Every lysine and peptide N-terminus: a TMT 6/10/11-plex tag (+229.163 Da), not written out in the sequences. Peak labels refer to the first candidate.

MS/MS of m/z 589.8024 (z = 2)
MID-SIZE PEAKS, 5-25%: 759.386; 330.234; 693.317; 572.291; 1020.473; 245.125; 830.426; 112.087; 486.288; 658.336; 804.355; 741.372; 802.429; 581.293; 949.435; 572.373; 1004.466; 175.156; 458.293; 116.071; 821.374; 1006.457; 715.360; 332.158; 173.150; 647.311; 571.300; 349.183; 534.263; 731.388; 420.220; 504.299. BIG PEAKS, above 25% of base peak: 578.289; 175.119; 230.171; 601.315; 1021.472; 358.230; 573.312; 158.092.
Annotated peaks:
- 578.289: y(6)
- 175.119: y(1)
- 230.171: cleaved tag
- 601.315: b(3)
- 358.230: b(1)
- 158.092: y(1)-NH3
- 759.386: b(5)
- 330.234: a(1)
- 693.317: y(7)
- 245.125: y(2)-NH3
- 830.426: b(6)
- 112.087: R-NH3 immonium
- 486.288: b(2)
- 658.336: b(4)
- 804.355: y(8)-NH3
- 741.372: b(5)-H2O
- 802.429: a(6)
- 581.293: precursor-NH3++
- 458.293: a(2)
- 821.374: y(8)
- 332.158: y(3)-NH3
- 349.183: y(3)
- 731.388: a(5)
- 420.220: y(4)
Putative peptide: QQN(deam)GTASSR, probability 0.99
Modifications: deamidation on N3 | Theoretical neutral mass: 1177.5890 Da | Mass error: +1.0 ppm | Share of listed intensity explained: 74% | From protein: G-patch domain and KOW motifs-containing protein (GPKOW, Q92917)

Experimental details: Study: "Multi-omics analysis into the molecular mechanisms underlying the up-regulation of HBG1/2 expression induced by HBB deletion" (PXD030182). Species of origin: Homo sapiens. The sample: strain: HUDEP2; material: cells; mixed conditions: wild type and HBB knockout. The protein sample was treated with trypsin for digestion. The instrument in this experiment was LTQ Orbitrap; ions were fragmented by HCD.